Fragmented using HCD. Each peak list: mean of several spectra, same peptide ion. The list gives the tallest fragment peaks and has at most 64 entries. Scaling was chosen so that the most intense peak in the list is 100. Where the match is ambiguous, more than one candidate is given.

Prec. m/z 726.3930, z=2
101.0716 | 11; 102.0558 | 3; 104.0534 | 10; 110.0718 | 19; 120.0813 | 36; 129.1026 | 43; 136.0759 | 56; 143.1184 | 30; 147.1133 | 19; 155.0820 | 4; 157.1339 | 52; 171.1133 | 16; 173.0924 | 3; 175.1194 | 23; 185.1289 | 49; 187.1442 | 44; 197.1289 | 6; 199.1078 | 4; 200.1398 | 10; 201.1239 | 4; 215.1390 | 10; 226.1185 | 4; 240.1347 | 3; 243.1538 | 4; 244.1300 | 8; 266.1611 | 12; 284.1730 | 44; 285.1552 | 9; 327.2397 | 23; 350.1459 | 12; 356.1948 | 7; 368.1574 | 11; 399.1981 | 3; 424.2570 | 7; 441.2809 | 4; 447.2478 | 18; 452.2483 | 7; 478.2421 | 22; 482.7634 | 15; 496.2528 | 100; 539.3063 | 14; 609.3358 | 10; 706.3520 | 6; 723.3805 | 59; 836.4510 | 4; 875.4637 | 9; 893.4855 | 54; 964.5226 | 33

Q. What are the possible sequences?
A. M[Oxidation]ARIAGINIPDHK - 0.99

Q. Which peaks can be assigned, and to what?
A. 147.1133 (y1), 284.1730 (y2), 399.1981 (y3), 496.2528 (y4), 609.3358 (y5), 723.3805 (y6), 893.4855 (y8), 447.2478 (y8++), 964.5226 (y9), 482.7634 (y9++), 539.3063 (y10++), 129.1026 (y1-H2O), 266.1611 (y2-H2O), 478.2421 (y4-H2O), 706.3520 (y6-NH3), 155.0820 (b2-CH4SO), 143.1184 (internal-GI-CO), 157.1339 (internal-IA-CO), 171.1133 (internal-GI), 185.1289 (internal-IA), 285.1552 (internal-GIN), 350.1459 (internal-PDH), 356.1948 (internal-AGIN), 104.0534 (immonium M), 110.0718 (immonium H)